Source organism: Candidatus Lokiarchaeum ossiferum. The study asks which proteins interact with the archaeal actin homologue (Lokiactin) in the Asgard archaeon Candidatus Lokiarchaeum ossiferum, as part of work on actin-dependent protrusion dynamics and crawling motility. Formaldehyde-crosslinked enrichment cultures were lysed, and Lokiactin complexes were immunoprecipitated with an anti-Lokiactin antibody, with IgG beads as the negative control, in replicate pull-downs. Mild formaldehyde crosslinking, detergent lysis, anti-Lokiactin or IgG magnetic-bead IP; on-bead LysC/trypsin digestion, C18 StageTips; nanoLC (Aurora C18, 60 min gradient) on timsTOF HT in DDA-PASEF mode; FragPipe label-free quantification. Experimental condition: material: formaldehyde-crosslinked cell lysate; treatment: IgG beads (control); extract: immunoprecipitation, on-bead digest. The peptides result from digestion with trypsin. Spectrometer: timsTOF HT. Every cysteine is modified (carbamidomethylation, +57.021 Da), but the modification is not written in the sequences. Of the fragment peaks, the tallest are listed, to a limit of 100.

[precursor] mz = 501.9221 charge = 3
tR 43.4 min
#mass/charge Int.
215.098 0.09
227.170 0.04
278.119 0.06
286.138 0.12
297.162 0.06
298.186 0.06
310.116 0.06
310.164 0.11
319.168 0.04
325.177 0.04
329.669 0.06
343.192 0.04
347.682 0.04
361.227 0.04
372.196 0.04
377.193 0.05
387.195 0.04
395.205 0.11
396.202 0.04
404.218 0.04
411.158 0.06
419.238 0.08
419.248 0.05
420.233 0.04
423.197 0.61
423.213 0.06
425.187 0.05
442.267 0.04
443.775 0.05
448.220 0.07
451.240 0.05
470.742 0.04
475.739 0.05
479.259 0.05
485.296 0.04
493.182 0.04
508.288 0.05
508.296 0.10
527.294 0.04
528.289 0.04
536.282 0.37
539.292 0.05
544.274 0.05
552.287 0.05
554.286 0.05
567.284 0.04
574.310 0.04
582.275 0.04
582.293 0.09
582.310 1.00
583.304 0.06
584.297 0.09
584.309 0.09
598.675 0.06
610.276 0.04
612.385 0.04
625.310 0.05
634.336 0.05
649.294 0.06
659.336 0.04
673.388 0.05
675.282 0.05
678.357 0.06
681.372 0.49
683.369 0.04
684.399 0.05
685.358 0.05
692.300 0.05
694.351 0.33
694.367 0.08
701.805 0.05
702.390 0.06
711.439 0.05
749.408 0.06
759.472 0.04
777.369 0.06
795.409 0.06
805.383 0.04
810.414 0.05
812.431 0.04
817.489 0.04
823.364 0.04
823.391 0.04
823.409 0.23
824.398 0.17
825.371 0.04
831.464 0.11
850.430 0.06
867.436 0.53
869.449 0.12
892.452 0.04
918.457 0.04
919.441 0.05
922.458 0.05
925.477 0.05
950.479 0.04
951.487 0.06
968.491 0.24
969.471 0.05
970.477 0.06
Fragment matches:
- 582.31: y4
- 423.20: b4
- 867.44: y7
- 681.37: y5
- 536.28: b5
- 694.35: b7
- 968.49: y8
- 286.14: int GDI
- 395.21: a4
- 310.16: b6-H2O++
- 310.12: b3
- 810.41: y6
- 419.25: y3
- 922.46: b9
- 475.74: y8-H2O++
- 508.29: a5
- 823.39: b8
- 319.17: b6++
- 805.38: b8-H2O
- 950.48: y8-H2O
- 347.68: b7++
First choice: HGDIITGEVYMIR
Match confidence: 99%
Lower-ranked matches: none
Calculated mass: 1502.7551 Da; Matched intensity: 49%; Cleavages seen: 8 of 12; Source protein: Exosome complex component Csl4 (NEF87_001958, A0ABY6HQ78); Protein's organism: Candidatus Lokiarchaeum; Neutral mass: 1502.744 Da